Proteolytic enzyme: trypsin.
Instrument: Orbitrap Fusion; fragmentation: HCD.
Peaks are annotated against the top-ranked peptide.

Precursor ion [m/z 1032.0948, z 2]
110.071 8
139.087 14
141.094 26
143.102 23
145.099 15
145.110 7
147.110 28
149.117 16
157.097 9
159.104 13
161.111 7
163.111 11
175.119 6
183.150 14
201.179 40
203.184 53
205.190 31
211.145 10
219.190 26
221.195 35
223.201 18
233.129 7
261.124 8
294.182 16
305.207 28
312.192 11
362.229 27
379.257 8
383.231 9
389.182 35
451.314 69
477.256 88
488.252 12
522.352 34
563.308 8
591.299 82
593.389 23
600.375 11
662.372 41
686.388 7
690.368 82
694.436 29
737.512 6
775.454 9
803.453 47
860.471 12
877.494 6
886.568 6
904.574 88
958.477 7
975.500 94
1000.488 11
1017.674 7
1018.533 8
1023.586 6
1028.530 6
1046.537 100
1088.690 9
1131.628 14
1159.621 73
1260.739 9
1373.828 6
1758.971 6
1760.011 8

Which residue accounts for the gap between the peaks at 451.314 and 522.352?
Peak-to-peak difference 71.038; matches alanine (A), residue mass 71.037.

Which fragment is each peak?
451.314 → y1
522.352 → y2
593.389 → y3
694.436 → y4
904.574 → y6
1088.690 → y8
1260.739 → y10
1373.828 → y11
362.229 → b1
477.256 → b2
591.299 → b3
690.368 → b4
803.453 → b5
860.471 → b6
975.500 → b7
1046.537 → b8
1159.621 → b9
886.568 → y6-H2O
958.477 → b7-NH3
1028.530 → b8-H2O
563.308 → a3
662.372 → a4
775.454 → a5
1131.628 → a9
1023.586 → precursor-NH3^2
183.150 → int. IP-CO
211.145 → int. IP
294.182 → int. PIT-H2O
312.192 → int. PIT

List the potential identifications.
1. (itraq8)-GN(deam)NVLGDAIPITAAK(itraq8) - 0.98

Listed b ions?
b1, b2, b3, b4, b5, b6, b7, b8 and b9.

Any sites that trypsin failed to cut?
No, none.